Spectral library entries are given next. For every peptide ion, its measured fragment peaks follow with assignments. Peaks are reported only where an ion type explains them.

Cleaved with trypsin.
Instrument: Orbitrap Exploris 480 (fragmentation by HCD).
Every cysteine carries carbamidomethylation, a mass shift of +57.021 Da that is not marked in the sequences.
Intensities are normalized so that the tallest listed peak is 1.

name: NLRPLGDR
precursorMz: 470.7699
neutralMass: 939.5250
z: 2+
Product m/z  RelativeIntensity  Annotation
557.304  1.00  y5
175.119  0.96  y1
462.257  0.60  precursor-17(2+)
766.419  0.57  b7
200.139  0.44  a2
384.235  0.27  b3
696.378  0.25  y6-17
112.087  0.21  immonium R-17
228.135  0.13  b2
158.092  0.13  y1-17
279.156  0.10  y5(2+)
461.764  0.08  precursor-18(2+)
540.277  0.08  y5-17
367.209  0.07  b3-17
539.295  0.06  y5-18
749.392  0.06  b7-17
347.167  0.06  y3
383.192  0.06  PLGD internal
651.394  0.05  b6
330.141  0.05  y3-17
566.377  0.05  a5
594.372  0.05  b5
157.108  0.04  y1-18
356.241  0.04  a3
809.462  0.04  y7-17
460.252  0.04  y4
273.120  0.04  y2-17
357.209  0.04  y6(2+)
413.749  0.04  y7(2+)
Est. probability: 99%

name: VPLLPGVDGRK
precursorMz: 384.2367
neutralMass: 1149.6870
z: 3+
Product m/z  RelativeIntensity  Annotation
364.706  1.00  y7(2+)
728.404  0.84  y7
211.144  0.78  PL internal
475.262  0.58  y4
183.149  0.52  PL-28 internal
351.213  0.33  y10(3+)
324.228  0.29  PLL internal
631.352  0.28  y6
478.302  0.28  PLLPG internal
360.235  0.26  y3
421.248  0.18  y8(2+)
199.180  0.15  LL-28 internal
180.621  0.14  y3(2+)
129.102  0.10  y1-18
841.489  0.10  y8
169.133  0.09  a2
238.135  0.09  y4(2+)
155.081  0.07  PG internal
369.178  0.07  PGVD internal
197.129  0.06  b2
574.331  0.06  y5
710.395  0.05  y7-18
577.371  0.04  b6
355.701  0.04  y7-18(2+)
227.176  0.04  LL internal
711.379  0.04  y7-17
457.252  0.04  y4-18
423.296  0.04  b4
147.112  0.04  y1
477.789  0.04  y9(2+)
310.213  0.04  b3
287.670  0.04  y5(2+)
268.165  0.03  LPG internal
954.571  0.03  y9
582.300  0.03  PGVDGR internal
254.151  0.03  PGV internal
316.180  0.03  y6(2+)
Est. probability: 99%

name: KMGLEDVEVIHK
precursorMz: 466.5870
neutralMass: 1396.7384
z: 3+
Product m/z  RelativeIntensity  Annotation
129.102  1.00  y1-18
674.317  0.98  b6
284.172  0.75  y2
625.366  0.67  y5
110.071  0.62  immonium H
496.324  0.42  y4
266.162  0.39  y2-18
397.256  0.35  y3
147.113  0.34  y1
607.357  0.28  y5-18
251.151  0.24  IH internal
430.249  0.24  b4
130.086  0.20  y1-17
773.385  0.20  b7
559.290  0.19  b5
143.118  0.17  GL-28 internal
201.123  0.16  VE-28 internal
657.291  0.15  b6-17
171.113  0.14  GL internal
479.262  0.13  EVIH internal
229.118  0.13  VE internal
350.218  0.12  VIH internal
839.458  0.12  y7
304.182  0.11  y5-18(2+)
724.433  0.10  y6
902.429  0.10  b8
362.721  0.08  y6(2+)
745.386  0.08  a7
189.069  0.07  MG internal
968.502  0.07  y8
245.078  0.06  ED internal
542.265  0.06  b5-17
656.308  0.06  b6-18
402.253  0.06  a4
Est. probability: 99%